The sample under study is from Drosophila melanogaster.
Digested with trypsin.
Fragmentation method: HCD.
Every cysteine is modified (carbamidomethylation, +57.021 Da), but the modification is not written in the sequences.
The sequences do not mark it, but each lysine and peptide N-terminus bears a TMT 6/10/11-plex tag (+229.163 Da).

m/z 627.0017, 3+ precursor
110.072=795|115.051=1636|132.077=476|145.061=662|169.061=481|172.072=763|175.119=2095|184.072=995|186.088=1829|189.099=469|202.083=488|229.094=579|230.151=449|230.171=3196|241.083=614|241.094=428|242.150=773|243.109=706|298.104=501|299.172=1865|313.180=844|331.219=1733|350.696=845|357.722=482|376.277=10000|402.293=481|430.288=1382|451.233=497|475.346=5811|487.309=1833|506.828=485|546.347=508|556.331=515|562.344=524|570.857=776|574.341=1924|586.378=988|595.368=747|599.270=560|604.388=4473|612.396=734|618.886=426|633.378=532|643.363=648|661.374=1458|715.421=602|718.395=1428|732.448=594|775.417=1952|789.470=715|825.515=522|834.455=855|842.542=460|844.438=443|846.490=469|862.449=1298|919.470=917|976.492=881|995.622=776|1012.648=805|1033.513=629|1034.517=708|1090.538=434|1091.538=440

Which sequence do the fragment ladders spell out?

Precursor neutral mass is 1877.983 Da (m/z 627.0017, charge state 3+).

y ladder from the C-terminus, baseline water + proton = 19.018:
y1 376.277: +357.259 = K(+229.16)
y2 475.346: +99.069 = V
y3 604.388: +129.042 = E
y4 732.448: +128.060 = Q
y5 789.470: +57.022 = G
y6 846.490: +57.020 = G
Interval from the last y ion to the full peptide (MH+): 1032.50 = a stretch that the mass alone does not identify

For the b series, read from the N-terminus and start from a proton (1.007):
b1 331.219: +330.212 = T with the terminal +229.16
b2 430.288: +99.069 = V
b3 487.309: +57.021 = G
b4 574.341: +87.032 = S
b5 661.374: +87.033 = S
b6 718.395: +57.021 = G
b7 775.417: +57.022 = G
b8 862.449: +87.032 = S
b9 919.470: +57.021 = G
b10 976.492: +57.022 = G
b11 1033.513: +57.021 = G
b12 1090.538: +57.025 = G

The peptide matched here is TVGSSGGSGGGGGQEVK; its mass is calculated as 1877.985 Da.

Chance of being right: 99%
Fragment ions: y1 376.277; y2 475.346; y3 604.388; y4 732.448; y5 789.470; y6 846.490; b1 331.219; b2 430.288; b3 487.309; b4 574.341; b5 661.374; b6 718.395; b7 775.417; b8 862.449; b9 919.470; b10 976.492; b11 1033.513; b12 1090.538; y3-H2O 586.378; y4-NH3 715.421; y4-H2O(2+) 357.722; b4-H2O 556.331; b5-H2O 643.363; b8-H2O 844.438; a2 402.293; a4 546.347; a5 633.378; a8 834.455; internal GG 115.051; internal GS 145.061; internal GGG 172.072; internal SGG-H2O 184.072; internal GQ 186.088; internal SGG 202.083; internal GGGG 229.094; internal GGQ 243.109; intact tag 230.171; b11 M+1 1034.517; b12 M+1 1091.538